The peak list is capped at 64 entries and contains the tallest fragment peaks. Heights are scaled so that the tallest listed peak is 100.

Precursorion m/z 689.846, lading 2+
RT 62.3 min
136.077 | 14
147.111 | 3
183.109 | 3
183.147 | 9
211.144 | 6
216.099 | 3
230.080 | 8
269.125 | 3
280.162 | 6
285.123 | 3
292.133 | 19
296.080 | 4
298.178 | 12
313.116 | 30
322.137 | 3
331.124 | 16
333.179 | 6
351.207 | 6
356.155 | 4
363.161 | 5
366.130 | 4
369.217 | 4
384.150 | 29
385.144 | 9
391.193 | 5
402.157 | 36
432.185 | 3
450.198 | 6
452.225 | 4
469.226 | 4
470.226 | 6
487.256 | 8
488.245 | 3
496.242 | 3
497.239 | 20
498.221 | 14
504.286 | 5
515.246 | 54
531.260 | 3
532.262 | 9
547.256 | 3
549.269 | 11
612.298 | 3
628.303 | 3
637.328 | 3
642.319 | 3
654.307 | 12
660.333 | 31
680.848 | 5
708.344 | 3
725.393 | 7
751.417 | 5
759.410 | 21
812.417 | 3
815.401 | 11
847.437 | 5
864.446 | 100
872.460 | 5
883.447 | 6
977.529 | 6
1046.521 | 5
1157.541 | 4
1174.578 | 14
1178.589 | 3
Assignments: 333.179 y3 +QVS, 496.242 y4 +Y, 654.307 y6 +SA, 864.446 y8 +PI, 977.529 y9 +L, 230.080 b2 +DN, 331.124 b3 +T, 402.157 b4 +A, 515.246 b5 +L, 612.298 b6 +P, 725.393 b7 +I, 812.417 b8 +S, 883.447 b9 +A, 1046.521 b10 +Y, 1174.578 b11 +Q, 549.269 y5-18, 313.116 b3-18, 384.150 b4-18, 497.239 b5-18, 498.221 b5-17, 708.344 b7-17, 1157.541 b11-17, 680.848 precursor-18^2, 183.147 internal LP-28, 211.144 internal LP, 216.099 internal NT, 298.178 internal PIS, 450.198 internal SAYQ, 660.333 internal PISAYQ, 136.077 immonium Y
Sequences that fit: {"DNTALPISAYQVS": "confident"}
PTMs: none
Matched intensity: 72%
Bond coverage: 10 of 12
Precursor neutral mass: 1377.677 Da
Peptide ends: one end was not made by the enzyme
Residues whose order the peaks leave open: D1-N2, V12-S13

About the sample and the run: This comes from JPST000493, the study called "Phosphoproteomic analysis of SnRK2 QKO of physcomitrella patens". Experimental condition: organism: Physcomitrella patens. Enzymatic digestion was performed using trypsin. The experiment used TripleTOF 5600 as its mass spectrometer.